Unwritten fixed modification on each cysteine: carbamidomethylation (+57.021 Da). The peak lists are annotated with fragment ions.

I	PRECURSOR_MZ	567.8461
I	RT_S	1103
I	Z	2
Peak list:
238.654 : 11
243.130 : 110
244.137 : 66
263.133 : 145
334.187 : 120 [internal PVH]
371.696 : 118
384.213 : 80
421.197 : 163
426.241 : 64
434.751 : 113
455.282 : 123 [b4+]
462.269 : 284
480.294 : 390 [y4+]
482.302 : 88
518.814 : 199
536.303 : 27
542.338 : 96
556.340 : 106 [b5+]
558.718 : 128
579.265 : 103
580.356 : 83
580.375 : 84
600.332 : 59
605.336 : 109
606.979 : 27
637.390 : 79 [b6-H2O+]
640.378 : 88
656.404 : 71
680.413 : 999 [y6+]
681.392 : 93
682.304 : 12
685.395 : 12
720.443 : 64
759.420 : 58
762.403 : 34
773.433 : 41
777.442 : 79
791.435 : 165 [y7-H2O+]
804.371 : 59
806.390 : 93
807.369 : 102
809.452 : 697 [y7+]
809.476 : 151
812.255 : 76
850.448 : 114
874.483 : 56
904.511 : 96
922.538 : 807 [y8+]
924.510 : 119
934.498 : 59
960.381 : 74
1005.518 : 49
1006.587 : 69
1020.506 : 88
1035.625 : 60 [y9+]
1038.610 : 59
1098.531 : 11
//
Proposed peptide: VLLETVPVHK, near certain, 99%
Modifications: none | Chemical formula: C53H91N13O14 | Error: -2.8 ppm | Order not shown by the fragments: P7-K10

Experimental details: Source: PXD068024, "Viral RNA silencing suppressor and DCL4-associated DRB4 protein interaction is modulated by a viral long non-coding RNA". Sample origin: Nicotiana benthamiana. Sample conditions: material: leaf; treatment: TurboID-EYFP-p14 (bait); extract: streptavidin enrichment of biotinylated proteins; dose: 200 µM biotin; time: 40 h post-infiltration plus 6 h biotin; method: timsTOF Pro 2, DDA. Enzymatic digestion was performed using trypsin.